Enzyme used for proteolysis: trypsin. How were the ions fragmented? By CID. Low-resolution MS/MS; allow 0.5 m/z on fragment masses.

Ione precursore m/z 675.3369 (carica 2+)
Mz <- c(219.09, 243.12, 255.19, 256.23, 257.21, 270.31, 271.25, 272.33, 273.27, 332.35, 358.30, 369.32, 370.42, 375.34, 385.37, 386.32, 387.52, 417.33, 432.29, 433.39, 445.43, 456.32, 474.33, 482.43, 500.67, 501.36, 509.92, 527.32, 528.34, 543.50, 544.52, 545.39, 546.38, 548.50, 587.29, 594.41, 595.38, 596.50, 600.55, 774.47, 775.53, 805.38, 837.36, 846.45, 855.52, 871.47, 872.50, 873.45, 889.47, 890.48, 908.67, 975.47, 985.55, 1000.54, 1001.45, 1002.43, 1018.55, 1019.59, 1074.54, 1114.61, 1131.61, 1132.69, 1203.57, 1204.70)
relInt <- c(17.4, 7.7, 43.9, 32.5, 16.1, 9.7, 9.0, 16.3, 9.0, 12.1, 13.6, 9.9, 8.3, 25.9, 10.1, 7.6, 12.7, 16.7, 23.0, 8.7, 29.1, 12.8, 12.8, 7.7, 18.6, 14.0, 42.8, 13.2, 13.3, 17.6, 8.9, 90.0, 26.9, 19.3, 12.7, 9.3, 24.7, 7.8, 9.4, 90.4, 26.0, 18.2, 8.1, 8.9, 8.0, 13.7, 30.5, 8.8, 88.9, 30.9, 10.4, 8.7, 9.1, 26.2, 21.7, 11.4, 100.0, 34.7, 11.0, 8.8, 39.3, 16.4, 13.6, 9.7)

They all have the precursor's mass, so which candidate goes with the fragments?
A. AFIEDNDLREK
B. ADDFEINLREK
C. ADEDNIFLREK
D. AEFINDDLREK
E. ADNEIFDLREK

A
Tally of matched b and y ions: 14 for A, 6 for B, 5 for C, 10 for D and 6 for E.

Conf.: 99%
Annotation: 1018.55 (y(8)) | 774.47 (y(6)) | 545.39 (y(4)) | 889.47 (y(7)) | 509.92 (y(8)++) | 1131.61 (y(9)) | 1019.59 (y(8) 13C) | 890.48 (y(7) 13C) | 445.43 (y(7)++) | 546.38 (y(4) 13C) | 1000.54 (y(8)-H2O) | 775.53 (y(6) 13C) | 432.29 (y(3)) | 805.38 (b(7)) | 219.09 (b(2)) | 1132.69 (y(9) 13C) | 871.47 (y(7)-H2O) | 1203.57 (b(10)) | 528.34 (y(4)-NH3) | 527.32 (y(4)-H2O) | 332.35 (b(3)) | 1074.54 (b(9)) | 1204.70 (b(10) 13C) | 1114.61 (y(9)-NH3) | 433.39 (y(3) 13C)